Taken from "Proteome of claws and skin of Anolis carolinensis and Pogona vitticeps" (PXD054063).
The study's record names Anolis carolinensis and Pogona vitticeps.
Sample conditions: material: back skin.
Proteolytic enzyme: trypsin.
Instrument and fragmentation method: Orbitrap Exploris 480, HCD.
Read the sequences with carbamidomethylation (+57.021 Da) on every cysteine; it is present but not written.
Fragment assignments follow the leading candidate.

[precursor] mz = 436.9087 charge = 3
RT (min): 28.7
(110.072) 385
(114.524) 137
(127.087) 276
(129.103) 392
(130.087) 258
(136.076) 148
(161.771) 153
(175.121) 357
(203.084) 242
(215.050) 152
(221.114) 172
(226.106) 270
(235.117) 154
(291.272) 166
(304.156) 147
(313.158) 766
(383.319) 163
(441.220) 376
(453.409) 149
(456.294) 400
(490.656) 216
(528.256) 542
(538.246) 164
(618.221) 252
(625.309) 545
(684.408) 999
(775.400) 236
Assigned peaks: [(175.12, "y1 +R"), (304.16, "y2 +E"), (441.22, "y3 +H"), (221.11, "y3^2+"), (528.26, "y4 +S"), (625.31, "y5 +P"), (313.16, "y5^2+"), (456.29, "b4"), (684.41, "b6 +LD"), (127.09, "b2-17^2+"), (110.07, "imm(H)")]
Top candidate: RLVSLDPSHER (99%)
Modified residues: none; Formula: C55H93N19O18; Calculated monoisotopic mass: 1307.6946 Da; Explained intensity: 60%; Backbone bonds with an ion: 6 of 10; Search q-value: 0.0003; Species: Pogona vitticeps; Neutral mass: 1307.704 Da; Order not fixed by the main ion series: R1-S4, L5-D6